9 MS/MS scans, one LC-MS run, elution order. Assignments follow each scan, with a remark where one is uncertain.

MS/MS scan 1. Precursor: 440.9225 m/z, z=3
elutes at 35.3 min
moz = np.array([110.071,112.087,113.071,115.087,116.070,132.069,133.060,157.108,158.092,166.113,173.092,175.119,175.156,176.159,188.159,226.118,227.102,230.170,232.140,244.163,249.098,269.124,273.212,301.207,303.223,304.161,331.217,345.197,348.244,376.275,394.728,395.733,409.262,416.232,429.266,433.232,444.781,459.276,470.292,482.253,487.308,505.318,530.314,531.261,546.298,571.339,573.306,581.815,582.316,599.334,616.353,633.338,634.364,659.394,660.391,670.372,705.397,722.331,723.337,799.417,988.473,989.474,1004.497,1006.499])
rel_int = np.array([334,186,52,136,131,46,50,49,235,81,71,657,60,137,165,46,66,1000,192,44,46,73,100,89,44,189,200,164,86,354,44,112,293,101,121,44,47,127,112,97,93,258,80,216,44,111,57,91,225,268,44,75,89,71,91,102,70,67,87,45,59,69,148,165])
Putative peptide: [TMT6plex]-TREAEEK[TMT6plex]
Est. probability: 98%
Monoisotopic mass: 1319.7451 Da
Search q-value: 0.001
Identified fragments: {"112.087": "imm(R-NH3)", "230.170": "whole tag", "244.163": "b2++", "303.223": "a1", "331.217": "b1", "376.275": "y1", "470.292": "b2-NH3", "487.308": "y2-H2O", "505.318": "y2", "599.334": "b3-NH3", "616.353": "y3-H2O", "634.364": "y3", "670.372": "b4-NH3", "705.397": "y4", "799.417": "b5-NH3"}

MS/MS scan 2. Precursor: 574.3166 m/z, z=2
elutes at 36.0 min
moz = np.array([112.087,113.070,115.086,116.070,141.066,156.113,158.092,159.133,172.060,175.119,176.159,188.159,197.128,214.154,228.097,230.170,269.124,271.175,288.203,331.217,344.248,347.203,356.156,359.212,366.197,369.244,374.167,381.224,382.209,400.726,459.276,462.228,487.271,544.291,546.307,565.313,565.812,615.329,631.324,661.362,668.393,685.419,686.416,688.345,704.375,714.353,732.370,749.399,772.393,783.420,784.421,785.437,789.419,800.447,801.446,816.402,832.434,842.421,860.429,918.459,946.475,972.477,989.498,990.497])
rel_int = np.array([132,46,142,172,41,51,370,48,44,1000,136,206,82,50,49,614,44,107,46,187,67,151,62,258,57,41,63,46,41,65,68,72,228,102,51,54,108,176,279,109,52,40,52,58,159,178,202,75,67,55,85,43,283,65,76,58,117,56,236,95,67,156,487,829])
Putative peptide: [TMT6plex]-EQSGTQIR
Est. probability: 85%
Monoisotopic mass: 1146.6196 Da
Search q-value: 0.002
Identified fragments: {"112.087": "imm(R-NH3)", "158.092": "y1-NH3", "175.119": "y1", "230.170": "whole tag", "271.175": "y2-NH3", "288.203": "y2", "331.217": "a1", "359.212": "b1", "374.167": "int(QSGT)", "459.276": "a2", "487.271": "b2", "546.307": "a3", "565.313": "p-H2O++", "631.324": "b4", "661.362": "y6", "704.375": "a5", "732.370": "b5", "772.393": "y7-NH3", "789.419": "y7", "832.434": "a6", "842.421": "b6-H2O", "860.429": "b6"}

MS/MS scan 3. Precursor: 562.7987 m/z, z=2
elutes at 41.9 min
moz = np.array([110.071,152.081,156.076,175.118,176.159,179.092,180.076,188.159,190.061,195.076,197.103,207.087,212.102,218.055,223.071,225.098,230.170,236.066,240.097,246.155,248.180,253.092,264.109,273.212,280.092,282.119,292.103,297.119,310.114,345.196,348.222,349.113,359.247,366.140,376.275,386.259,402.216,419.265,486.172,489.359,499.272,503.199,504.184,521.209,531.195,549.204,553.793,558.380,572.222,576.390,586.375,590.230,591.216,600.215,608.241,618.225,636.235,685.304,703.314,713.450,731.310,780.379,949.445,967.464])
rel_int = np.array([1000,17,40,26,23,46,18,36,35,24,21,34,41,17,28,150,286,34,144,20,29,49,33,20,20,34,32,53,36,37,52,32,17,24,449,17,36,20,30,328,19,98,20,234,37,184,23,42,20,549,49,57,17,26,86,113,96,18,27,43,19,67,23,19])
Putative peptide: no reliable match

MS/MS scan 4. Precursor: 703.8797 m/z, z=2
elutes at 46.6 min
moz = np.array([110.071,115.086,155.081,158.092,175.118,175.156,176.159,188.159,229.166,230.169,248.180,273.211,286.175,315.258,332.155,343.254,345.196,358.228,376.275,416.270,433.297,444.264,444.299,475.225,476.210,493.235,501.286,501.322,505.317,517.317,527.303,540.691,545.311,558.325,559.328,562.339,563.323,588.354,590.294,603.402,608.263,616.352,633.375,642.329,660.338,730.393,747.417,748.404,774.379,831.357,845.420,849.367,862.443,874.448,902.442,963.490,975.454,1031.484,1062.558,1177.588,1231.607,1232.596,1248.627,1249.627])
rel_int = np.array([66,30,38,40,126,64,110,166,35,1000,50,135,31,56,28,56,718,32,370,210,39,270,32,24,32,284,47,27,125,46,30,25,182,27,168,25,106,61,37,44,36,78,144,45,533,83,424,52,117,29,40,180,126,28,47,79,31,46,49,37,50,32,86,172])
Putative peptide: [TMT6plex]-QMNGNQEK[TMT6plex]
Est. probability: 50%
Identified fragments: {"230.169": "whole tag", "358.228": "b1", "376.275": "y1", "505.317": "y2", "616.352": "y3-NH3", "633.375": "y3", "642.329": "b4-H2O", "660.338": "b4", "730.393": "y4-NH3", "747.417": "y4", "774.379": "b5", "902.442": "b6", "1031.484": "b7"}

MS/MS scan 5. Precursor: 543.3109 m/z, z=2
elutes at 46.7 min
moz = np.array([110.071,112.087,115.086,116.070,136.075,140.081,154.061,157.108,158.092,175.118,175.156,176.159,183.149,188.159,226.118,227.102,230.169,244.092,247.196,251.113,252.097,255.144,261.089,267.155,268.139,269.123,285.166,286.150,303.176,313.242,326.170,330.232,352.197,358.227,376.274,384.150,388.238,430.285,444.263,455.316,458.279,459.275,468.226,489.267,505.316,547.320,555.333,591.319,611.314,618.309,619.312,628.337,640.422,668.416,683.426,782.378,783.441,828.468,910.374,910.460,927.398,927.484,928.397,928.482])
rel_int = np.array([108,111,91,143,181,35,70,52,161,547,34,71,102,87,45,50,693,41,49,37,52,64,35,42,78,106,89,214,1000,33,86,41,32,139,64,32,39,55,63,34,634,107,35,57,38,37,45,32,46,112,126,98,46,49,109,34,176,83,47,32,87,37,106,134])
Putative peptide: [TMT6plex]-IDPINER
Est. probability: 35%
Identified fragments: {"112.087": "imm(R-NH3)", "157.108": "y1-H2O", "158.092": "y1-NH3", "175.118": "y1", "230.169": "whole tag", "286.150": "y2-H2O", "326.170": "int(DPI)", "430.285": "a2", "458.279": "b2", "555.333": "b3", "611.314": "y5-NH3", "628.337": "y5", "640.422": "a4", "668.416": "b4"}

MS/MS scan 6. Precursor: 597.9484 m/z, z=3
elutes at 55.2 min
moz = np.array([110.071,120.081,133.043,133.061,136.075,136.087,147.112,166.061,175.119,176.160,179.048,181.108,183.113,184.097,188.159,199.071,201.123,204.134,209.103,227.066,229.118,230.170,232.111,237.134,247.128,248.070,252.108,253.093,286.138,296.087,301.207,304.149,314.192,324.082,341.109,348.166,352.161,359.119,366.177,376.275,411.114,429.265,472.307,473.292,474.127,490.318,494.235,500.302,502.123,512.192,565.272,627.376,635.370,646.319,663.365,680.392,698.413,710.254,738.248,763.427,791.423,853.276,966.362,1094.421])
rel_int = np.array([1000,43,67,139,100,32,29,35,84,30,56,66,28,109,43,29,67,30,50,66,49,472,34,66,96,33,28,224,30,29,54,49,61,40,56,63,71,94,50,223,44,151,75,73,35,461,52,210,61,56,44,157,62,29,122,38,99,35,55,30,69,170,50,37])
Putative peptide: none found

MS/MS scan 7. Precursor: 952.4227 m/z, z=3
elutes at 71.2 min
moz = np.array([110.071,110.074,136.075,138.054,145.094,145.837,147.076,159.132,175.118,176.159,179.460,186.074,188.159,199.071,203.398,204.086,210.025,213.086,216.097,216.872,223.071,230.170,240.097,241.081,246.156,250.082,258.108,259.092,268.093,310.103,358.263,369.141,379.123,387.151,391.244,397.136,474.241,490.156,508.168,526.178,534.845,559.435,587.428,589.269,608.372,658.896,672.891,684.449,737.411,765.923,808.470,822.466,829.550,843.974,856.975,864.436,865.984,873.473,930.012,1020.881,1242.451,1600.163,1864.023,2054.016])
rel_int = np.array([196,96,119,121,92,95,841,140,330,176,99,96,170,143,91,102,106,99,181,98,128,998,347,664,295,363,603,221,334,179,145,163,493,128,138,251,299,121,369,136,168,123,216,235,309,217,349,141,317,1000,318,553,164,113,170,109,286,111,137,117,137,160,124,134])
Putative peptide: not identified

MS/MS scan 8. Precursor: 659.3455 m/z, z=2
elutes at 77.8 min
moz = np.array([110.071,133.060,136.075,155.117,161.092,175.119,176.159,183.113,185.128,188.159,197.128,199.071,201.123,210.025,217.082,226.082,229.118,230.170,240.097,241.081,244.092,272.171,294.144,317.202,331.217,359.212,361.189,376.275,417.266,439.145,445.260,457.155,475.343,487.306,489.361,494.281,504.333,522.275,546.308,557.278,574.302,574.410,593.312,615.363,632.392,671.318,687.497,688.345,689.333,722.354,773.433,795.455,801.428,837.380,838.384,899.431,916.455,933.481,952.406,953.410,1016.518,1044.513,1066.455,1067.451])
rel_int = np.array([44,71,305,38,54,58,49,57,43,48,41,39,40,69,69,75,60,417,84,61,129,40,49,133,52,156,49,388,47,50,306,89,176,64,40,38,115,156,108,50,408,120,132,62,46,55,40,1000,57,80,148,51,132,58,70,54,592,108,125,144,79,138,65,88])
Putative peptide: [TMT6plex]-SQENIDQLAA
Est. probability: 95%
Monoisotopic mass: 1316.6775 Da
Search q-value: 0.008
Identified fragments: {"161.092": "y2", "230.170": "whole tag", "317.202": "b1", "417.266": "a2", "445.260": "b2", "546.308": "a3", "557.278": "b3-NH3", "574.302": "b3", "671.318": "b4-NH3", "688.345": "b4", "773.433": "a5", "801.428": "b5", "899.431": "b6-NH3", "916.455": "b6", "1016.518": "a7", "1044.513": "b7"}

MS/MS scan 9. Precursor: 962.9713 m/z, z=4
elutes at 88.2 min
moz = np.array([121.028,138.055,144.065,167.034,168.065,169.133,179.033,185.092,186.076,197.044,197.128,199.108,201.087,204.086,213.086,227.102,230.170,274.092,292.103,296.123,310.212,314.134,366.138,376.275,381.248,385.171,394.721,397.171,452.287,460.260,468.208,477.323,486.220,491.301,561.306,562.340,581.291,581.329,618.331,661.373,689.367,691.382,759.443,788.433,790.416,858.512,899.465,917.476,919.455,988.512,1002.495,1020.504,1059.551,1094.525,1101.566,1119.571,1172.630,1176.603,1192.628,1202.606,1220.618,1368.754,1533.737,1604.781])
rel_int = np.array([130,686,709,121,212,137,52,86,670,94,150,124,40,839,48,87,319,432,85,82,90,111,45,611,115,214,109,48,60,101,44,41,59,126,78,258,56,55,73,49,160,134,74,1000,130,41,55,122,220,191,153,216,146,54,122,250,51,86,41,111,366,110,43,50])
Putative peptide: none found

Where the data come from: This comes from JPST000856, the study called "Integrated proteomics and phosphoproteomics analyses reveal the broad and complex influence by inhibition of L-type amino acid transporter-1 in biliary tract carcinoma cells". The sample was prepared from Homo sapiens. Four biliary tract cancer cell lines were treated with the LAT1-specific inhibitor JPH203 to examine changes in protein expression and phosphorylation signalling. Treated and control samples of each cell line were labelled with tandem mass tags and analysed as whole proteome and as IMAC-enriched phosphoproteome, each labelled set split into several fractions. Protein digestion was performed with trypsin. Analysis was carried out on Q Exactive.